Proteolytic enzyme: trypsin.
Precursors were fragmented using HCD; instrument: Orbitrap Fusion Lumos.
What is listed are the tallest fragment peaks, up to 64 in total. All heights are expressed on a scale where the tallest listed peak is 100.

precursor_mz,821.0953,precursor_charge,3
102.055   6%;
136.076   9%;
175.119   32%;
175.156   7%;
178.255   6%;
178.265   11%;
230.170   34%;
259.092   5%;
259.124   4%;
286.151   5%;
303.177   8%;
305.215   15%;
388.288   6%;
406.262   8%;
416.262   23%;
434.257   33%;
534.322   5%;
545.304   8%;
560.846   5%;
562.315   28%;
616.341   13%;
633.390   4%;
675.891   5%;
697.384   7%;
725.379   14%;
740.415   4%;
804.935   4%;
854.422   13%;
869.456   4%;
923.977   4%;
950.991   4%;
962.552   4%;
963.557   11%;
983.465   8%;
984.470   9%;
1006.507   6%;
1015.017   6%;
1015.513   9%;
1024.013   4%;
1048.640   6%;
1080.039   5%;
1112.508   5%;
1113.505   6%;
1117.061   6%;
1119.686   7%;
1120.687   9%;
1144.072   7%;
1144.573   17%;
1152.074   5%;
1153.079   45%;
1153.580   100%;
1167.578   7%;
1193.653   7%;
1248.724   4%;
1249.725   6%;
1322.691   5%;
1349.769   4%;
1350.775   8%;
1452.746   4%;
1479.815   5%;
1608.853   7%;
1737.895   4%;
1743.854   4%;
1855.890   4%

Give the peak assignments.
175.119 = y1 +R | 303.177 = y2 +Q | 416.262 = y3 +L | 545.304 = y4 +E | 616.341 = y5 +A | 1048.640 = y6 +K(+304.21) | 1119.686 = y7 +A | 1248.724 = y8 +E | 1349.769 = y9 +T | 434.257 = b1 +(+304.21)-E | 562.315 = b2 +Q | 725.379 = b3 +Y | 854.422 = b4 +E | 983.465 = b5 +E | 1112.508 = b6 +E | 1144.072 = b14(2+) | 286.151 = y2-NH3 | 406.262 = a1 | 534.322 = a2 | 697.384 = a3 | 633.390 = internal EAK(+304.21) | 102.055 = immonium E | 136.076 = immonium Y | 305.215 = tag ion | 984.470 = b5+i | 1113.505 = b6+i | 1120.687 = y7+i | 1144.573 = b14(2+)+i | 1249.725 = y8+i

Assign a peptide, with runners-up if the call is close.
(+304.21)-EQYEEETEAK(+304.21)AELQR - very strong

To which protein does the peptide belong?
Myosin-7 (Myh7, Q91Z83), residues 1345 to 1359.

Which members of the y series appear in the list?
y1, y2, y3, y4, y5, y6, y7, y8 and y9.

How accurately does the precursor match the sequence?
With a calculated m/z of 821.0949, the error comes to +0.5 ppm.